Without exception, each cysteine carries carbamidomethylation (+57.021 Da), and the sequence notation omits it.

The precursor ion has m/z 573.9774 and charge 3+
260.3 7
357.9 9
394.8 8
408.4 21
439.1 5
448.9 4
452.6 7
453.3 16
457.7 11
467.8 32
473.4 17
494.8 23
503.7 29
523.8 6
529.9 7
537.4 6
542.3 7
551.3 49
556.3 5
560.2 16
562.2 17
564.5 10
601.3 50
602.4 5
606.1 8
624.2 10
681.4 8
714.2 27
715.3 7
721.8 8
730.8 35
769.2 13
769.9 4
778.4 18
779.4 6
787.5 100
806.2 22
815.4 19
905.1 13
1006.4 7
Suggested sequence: DSKTSSAEVTIQNVIK
Match probability: 99%
Elemental formula: C72H126N20O28
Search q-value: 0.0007
From protein: Adhesion G protein-coupled receptor E5 (ADGRE5, P48960)
Precursor neutral mass: 1718.910 Da
Order not fixed by the main ion series: D1-S6, A7-E8
Peak assignments:
260.3 7 n/a
357.9 9 y6(2+)
394.8 8 b8-H2O(2+)
408.4 21 y7(2+)
439.1 5 n/a
448.9 4 n/a
452.6 7 n/a
453.3 16 b9(2+)
457.7 11 y8(2+)
467.8 32 n/a
473.4 17 y4
494.8 23 b10-H2O(2+)
503.7 29 b10(2+)
523.8 6 n/a
529.9 7 n/a
537.4 6 n/a
542.3 7 n/a
551.3 49 b11-H2O(2+)
556.3 5 n/a
560.2 16 b11(2+)
562.2 17 n/a
564.5 10 n/a
601.3 50 y5
602.4 5 y5 M+1
606.1 8 b6
624.2 10 b12(2+)
681.4 8 b13(2+)
714.2 27 y6
715.3 7 y6 M+1
721.8 8 b14-H2O(2+)
730.8 35 b14(2+)
769.2 13 n/a
769.9 4 n/a
778.4 18 b15-H2O(2+)
779.4 6 n/a
787.5 100 b15(2+)
806.2 22 b8
815.4 19 y7
905.1 13 b9
1006.4 7 b10

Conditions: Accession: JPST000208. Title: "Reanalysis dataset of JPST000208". Sample species: Homo sapiens. Digestion was done with trypsin. Acquired on LTQ Orbitrap Velos. Fragment m/z values are accurate only to about 0.5.